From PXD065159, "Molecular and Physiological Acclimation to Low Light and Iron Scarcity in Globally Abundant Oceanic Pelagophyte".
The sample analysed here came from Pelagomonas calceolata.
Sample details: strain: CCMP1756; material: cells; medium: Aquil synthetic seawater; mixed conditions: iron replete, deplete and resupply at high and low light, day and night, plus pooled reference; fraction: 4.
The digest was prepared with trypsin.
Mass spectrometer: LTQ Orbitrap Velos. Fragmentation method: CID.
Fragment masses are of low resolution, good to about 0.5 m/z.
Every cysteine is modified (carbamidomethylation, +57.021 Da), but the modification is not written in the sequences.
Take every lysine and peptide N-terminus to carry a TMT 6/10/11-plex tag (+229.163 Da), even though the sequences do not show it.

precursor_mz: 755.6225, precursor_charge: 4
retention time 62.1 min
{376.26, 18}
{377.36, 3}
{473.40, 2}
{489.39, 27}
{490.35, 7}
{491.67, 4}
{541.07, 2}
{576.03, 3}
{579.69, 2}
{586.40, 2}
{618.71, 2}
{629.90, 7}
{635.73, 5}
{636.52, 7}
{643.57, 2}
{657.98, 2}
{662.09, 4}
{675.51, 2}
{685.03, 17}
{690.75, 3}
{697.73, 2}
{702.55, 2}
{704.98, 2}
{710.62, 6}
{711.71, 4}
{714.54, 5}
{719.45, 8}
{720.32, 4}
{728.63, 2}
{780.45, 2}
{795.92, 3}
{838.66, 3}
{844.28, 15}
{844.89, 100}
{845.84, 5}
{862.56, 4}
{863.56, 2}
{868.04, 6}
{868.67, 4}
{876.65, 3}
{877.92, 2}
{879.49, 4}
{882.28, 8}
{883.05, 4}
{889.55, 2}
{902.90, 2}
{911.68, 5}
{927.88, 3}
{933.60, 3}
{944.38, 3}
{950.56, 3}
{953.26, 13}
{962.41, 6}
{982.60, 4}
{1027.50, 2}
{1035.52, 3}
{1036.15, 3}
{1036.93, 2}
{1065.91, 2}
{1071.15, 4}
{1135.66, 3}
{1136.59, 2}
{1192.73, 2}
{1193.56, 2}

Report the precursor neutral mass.
3018.461 Da = 4 × (m/z − 1.00728).

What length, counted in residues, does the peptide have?
25 residues.

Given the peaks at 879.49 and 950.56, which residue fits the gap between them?
A gap of 71.07 fits alanine (A), residue mass 71.04.

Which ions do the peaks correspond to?
* 376.26 = y1
* 489.39 = y2
* 636.52 = y3
* 879.49 = y5
* 950.56 = y6
* 982.60 = b8
* 662.09 = b12^2
* 719.45 = b13^2
* 868.04 = b16^2
* 1035.52 = b19^2
* 1071.15 = b20^2
* 1135.66 = b21^2
* 862.56 = y5-NH3
* 933.60 = y6-NH3
* 953.26 = b18-H2O^2
* 377.36 = y1 M+1
* 490.35 = y2 M+1
* 863.56 = y5-NH3 M+1

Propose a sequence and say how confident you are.
GADGLHSDPAGDDAPESTFAENFLK, 0.99

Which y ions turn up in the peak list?
y1, y2, y3, y5 and y6.

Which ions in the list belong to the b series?
b8, b12, b13, b16, b19, b20 and b21.